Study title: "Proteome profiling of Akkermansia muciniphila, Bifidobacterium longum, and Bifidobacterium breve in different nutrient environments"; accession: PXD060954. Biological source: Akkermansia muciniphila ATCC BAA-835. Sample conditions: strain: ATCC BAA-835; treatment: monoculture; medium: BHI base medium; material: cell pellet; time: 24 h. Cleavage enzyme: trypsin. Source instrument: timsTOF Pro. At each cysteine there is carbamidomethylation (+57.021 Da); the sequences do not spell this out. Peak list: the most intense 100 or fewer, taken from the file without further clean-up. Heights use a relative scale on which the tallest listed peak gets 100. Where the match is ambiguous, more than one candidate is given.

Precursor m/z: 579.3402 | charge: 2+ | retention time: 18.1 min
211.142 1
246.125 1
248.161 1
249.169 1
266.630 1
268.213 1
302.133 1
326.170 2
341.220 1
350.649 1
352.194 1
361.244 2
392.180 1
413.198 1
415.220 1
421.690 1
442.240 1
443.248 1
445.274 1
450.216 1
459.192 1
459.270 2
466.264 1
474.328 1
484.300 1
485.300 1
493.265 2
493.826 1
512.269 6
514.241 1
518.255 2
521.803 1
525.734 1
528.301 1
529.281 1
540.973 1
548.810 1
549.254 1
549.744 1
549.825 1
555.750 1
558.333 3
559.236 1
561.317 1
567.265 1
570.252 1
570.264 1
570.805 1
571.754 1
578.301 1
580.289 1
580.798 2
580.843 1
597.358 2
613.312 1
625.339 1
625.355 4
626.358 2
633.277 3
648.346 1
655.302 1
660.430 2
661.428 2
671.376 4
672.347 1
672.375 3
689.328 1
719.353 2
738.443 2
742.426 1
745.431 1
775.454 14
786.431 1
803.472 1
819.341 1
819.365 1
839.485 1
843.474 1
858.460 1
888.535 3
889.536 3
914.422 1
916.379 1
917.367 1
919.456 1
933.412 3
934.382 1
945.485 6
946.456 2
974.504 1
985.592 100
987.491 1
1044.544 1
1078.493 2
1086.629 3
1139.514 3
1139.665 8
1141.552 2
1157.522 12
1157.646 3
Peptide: ATPLDSVIITK
Posterior probability: 99%
Modified residues: none | Chemical formula: C52H92N12O17 | Monoisotopic mass: 1156.6703 Da | Intensity explained: 55% | Backbone bonds with an ion: 8 of 10 | Protein's organism: Akkermansia muciniphila | Neutral mass: 1156.666 Da | Order not fixed by the main ion series: S6-V7, T10-K11
Peak annotations: y9+ = 985.592, y7+ = 775.454, int PLDSV = 512.269, int PLDSVI = 625.355, y8+ = 888.535, y8+ 13C = 889.536, y10+ = 1086.629, y3+ = 361.244, int PLDSVI 13C = 626.358, int PLD = 326.170, y6+ = 660.430, y6+ 13C = 661.428, int LDSV = 415.220, int PL = 211.142, int DSV = 302.133, y9-H2O++ = 484.300, y4+ = 474.328, y2+ = 248.161